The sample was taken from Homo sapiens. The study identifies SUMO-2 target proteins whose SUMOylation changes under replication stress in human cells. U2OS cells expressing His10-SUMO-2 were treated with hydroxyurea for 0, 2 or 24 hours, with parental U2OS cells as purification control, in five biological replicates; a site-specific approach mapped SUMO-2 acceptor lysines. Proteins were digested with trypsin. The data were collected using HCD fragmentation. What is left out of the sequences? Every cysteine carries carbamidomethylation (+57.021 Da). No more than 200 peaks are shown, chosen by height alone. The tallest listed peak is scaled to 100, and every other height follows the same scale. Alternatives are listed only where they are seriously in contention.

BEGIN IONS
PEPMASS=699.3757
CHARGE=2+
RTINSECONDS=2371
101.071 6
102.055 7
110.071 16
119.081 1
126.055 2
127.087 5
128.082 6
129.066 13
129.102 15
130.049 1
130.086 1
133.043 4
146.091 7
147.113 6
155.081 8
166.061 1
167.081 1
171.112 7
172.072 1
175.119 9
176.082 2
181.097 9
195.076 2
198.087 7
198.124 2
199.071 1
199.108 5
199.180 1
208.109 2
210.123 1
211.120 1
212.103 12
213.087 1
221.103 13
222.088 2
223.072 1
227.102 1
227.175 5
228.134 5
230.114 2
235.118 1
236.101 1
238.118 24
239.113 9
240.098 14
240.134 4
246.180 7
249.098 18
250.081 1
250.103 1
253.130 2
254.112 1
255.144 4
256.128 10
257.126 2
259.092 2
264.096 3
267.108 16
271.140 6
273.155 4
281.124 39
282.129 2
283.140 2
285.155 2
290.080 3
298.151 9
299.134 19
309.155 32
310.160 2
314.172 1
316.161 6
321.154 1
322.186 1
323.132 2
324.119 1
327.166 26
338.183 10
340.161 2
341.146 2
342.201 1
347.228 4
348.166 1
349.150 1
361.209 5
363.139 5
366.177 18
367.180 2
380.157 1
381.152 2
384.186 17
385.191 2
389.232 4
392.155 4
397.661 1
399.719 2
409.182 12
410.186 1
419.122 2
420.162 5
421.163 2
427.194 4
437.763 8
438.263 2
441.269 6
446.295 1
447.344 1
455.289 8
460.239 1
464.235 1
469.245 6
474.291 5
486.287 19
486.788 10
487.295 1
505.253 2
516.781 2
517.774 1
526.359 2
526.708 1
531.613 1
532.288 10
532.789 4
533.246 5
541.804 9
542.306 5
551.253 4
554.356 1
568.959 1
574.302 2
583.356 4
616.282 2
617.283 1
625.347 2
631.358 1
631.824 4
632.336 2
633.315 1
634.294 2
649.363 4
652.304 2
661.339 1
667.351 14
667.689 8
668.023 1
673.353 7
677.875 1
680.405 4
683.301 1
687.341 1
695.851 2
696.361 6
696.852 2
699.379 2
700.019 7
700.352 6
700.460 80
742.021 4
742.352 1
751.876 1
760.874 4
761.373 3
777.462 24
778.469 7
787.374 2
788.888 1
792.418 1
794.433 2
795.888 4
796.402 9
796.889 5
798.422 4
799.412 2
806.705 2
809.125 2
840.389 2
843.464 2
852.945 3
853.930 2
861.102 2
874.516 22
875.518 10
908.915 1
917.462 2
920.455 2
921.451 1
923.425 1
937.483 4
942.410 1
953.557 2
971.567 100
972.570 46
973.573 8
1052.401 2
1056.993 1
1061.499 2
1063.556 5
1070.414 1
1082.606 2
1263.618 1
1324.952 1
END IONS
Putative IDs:
- [Carbamyl]-GPTQPPPPHVSIK (confidence 90%)
Modified residues: carbamylation on the N-terminus; Elemental formula: C63H100N18O18; Error: -6.8 ppm; Cleavages seen: 11 of 12; Protein match: Ras-responsive element-binding protein 1 (RREB1, Q92766); Location: 873-885; Protein's organism: Homo sapiens; Neutral mass: 1396.737 Da; Residues whose order the peaks leave open: S11-I12
Fragment assignments:
971.567,y9
972.570,y9 isotope
281.124,b3-H2O
309.155,internal PTQ-H2O
327.166,internal PTQ
777.462,y7
874.516,y8
486.287,y9++
299.134,b3
110.071,immonium H
129.102,y1-H2O
409.182,b4-H2O
875.518,y8 isotope
486.788,y9++ isotope
541.804,y10-NH3++
437.763,y8++
973.573,y9 2nd isotope
778.469,y7 isotope
198.087,b2
147.113,y1
271.140,a3
101.071,immonium Q
542.306,y10-NH3++ isotope
680.405,y6
649.363,y12++
389.232,y7++
347.228,y3
427.194,b4
583.356,y5
310.160,internal PTQ-H2O isotope
953.557,y9-H2O
625.347,internal PPPPHV
438.263,y8++ isotope
699.379,parent++
282.129,b3-H2O isotope
1082.606,y10-NH3
446.295,y4
130.086,y1-NH3
410.186,b4-H2O isotope
631.358,internal PPHVSI